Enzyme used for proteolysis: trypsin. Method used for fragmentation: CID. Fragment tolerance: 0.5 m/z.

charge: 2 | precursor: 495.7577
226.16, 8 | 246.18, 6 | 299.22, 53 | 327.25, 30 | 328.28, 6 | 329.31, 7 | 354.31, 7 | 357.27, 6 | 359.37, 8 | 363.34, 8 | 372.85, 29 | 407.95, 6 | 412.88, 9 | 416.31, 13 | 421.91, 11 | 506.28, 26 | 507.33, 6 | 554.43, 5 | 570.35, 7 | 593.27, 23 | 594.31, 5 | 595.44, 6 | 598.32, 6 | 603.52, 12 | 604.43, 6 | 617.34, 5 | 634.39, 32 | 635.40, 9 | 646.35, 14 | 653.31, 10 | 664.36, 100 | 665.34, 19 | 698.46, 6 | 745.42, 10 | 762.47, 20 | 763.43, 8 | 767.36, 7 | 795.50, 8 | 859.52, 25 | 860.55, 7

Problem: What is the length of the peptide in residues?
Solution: The peptide is 8 residues long.

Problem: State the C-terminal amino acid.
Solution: K = lysine.

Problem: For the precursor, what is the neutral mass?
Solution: From (m/z − 1.00728) × 2 we get 989.501 Da.

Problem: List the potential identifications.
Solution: MPQQIM[+15.9949]VK
Certainty: 99%

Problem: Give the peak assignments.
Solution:
634.39: y5
506.28: y4
859.52: y7
762.47: y6
745.42: b6
635.40: y5 13C
763.43: y6 13C
570.35: a5
329.31: a3
860.55: y7 13C
357.27: b3
507.33: y4 13C
246.18: y2
598.32: b5
617.34: y5-NH3

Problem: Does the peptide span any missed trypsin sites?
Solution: No missed cleavages.

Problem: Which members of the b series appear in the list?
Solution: b3, b5 and b6.